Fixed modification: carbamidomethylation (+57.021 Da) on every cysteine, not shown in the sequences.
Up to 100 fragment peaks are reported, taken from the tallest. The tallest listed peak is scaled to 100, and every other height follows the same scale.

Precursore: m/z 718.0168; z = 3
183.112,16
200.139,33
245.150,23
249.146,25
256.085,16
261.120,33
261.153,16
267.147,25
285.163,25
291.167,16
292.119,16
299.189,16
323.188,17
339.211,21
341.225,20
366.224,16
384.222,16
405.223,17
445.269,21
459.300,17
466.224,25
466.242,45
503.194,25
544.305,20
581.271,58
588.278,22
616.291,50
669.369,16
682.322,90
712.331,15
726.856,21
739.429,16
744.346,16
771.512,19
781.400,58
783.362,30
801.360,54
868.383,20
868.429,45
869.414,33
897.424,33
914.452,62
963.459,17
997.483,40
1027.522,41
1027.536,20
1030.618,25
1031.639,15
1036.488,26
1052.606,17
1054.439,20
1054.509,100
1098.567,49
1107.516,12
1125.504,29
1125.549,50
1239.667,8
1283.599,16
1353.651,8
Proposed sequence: NLCDLGAGLLAGESVTDGSFR, probability 0.99
Monoisotopic mass: 2151.0266 Da | Precursor error: +0.9 ppm | Matched intensity: 38% | Backbone bonds with an ion: 10 of 20 | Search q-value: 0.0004 | Order not fixed by the main ion series: N1-D4, L5-A7, G12-E13, S14-V15, G18-R21
Assigned peaks:
m/z 466.242: y4
m/z 581.271: y5
m/z 682.322: y6
m/z 868.429: y8
m/z 1125.504: y11
m/z 503.194: b4
m/z 744.346: b7
m/z 801.360: b8
m/z 914.452: b9
m/z 1027.522: b10
m/z 1098.567: b11
m/z 1036.488: y10-H2O
m/z 1107.516: y11-H2O
m/z 897.424: b9-NH3
m/z 1353.651: b14-H2O
m/z 200.139: a2
m/z 712.331: parent-NH3+++

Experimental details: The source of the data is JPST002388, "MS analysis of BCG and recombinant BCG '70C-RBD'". The proteins underwent trypsin digestion. Tandem mass spectra were obtained on TripleTOF 5600.